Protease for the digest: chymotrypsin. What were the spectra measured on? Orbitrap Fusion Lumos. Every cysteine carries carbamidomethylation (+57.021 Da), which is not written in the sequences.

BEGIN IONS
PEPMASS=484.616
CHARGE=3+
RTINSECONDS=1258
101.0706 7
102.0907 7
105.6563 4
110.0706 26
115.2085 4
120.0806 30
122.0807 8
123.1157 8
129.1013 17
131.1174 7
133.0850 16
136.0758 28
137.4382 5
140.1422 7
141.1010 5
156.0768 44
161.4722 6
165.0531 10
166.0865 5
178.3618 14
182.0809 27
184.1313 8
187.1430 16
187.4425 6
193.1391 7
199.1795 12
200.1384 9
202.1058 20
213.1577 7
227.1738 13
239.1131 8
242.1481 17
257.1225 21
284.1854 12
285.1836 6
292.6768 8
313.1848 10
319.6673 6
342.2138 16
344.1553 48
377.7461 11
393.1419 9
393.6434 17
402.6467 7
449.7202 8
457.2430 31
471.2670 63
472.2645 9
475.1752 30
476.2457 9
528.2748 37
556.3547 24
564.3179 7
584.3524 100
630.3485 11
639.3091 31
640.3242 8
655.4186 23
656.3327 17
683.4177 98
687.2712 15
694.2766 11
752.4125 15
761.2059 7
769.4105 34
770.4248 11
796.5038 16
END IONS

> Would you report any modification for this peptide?
No modifications to list.

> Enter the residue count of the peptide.
The peptide is 13 residues long.

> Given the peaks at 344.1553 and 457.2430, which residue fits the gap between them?
The residue matching the gap of 113.0877 is leucine or isoleucine (L/I), residue mass 113.0841.

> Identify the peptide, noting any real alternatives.
1) RVSQLVLQAISTH (99%)

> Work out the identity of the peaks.
101.0706: Imm-Q, 110.0706: Imm-H, 120.0806: b2-NH3++, 156.0768: y1, 213.1577: internal LV, 239.1131: y2-H2O, 242.1481: internal QL, 257.1225: y2, 292.6768: b5++, 313.1848: internal LQA, 319.6673: y6-H2O++, 342.2138: b6++, 344.1553: y3, 457.2430: y4, 471.2670: b4, 528.2748: y5, 556.3547: a5, 584.3524: b5, 639.3091: y6-NH3, 655.4186: a6, 656.3327: y6, 683.4177: b6, 769.4105: y7, 796.5038: b7